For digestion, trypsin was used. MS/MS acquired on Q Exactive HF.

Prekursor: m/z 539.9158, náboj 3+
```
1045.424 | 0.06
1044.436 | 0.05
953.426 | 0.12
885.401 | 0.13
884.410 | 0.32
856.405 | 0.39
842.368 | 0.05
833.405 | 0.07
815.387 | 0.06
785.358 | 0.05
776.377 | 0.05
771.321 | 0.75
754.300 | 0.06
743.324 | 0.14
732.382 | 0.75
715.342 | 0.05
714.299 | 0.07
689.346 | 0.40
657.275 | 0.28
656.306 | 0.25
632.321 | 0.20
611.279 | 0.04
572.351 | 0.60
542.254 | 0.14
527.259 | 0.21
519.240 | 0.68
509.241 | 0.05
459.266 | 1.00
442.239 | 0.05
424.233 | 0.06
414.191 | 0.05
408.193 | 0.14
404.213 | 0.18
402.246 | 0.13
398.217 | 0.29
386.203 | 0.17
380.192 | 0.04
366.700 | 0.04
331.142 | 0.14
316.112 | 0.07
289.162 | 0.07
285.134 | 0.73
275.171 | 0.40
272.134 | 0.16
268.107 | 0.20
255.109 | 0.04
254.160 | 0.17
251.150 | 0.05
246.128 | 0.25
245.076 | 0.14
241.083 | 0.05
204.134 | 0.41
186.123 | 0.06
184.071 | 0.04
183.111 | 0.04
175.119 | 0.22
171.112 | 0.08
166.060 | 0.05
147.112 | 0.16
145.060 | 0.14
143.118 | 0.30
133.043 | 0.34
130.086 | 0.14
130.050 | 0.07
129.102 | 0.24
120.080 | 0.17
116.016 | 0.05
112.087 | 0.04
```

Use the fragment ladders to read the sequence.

Precursor: m/z 539.9158; charge: 3+; neutral mass: 1616.726 Da.

The y series goes from the C-terminus, and its starting value is water plus a proton (19.018):
y1 147.112: +128.094 = K
y2 204.134: +57.022 = G
y3 275.171: +71.037 = A
y4 404.213: +129.042 = E
y5 519.240: +115.027 = D
y6 632.321: +113.081 = L/I
y7 689.346: +57.025 = G
y8 776.377: +87.031 = S
y9 833.405: +57.028 = G
The whole peptide (MH+) lies 784.33 above the last y ion, matching a gap, not read here

The b-ion series, read from the N-terminus, with a start of 1.007 (one proton):
b2 285.134: +284.127 = a gap that could be F + H
b3 398.217: +113.083 = L/I
b4 527.259: +129.042 = E
b5 656.306: +129.047 = E
b ion 842.368: +186.062 = a gap that could be W, or A + D, or E + G

The complement of y 833.405 lies 129.03 from b 656.306: E

Putting the steps together: [284.127 Da]LEEEGSGLDEAGK. This is not a full sequence. Any L could be I.

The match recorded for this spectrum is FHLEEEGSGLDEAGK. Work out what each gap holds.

284.127 = FH (calculated 284.127)
Total: 1616.732 Da calculated, 1616.726 Da from the precursor.

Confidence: firm, 99%
Assigned peaks: 147.112 y1 | 204.134 y2 | 275.171 y3 | 404.213 y4 | 519.240 y5 | 632.321 y6 | 689.346 y7 | 776.377 y8 | 833.405 y9 | 285.134 b2 | 398.217 b3 | 527.259 b4 | 656.306 b5 | 842.368 b7 | 129.102 y1-18 | 130.086 y1-17 | 186.123 y2-18 | 386.203 y4-18 | 815.387 y9-18 | 408.193 y9-18^2+ | 316.112 int. EEG | 380.192 int. HLE | 120.080 imm. F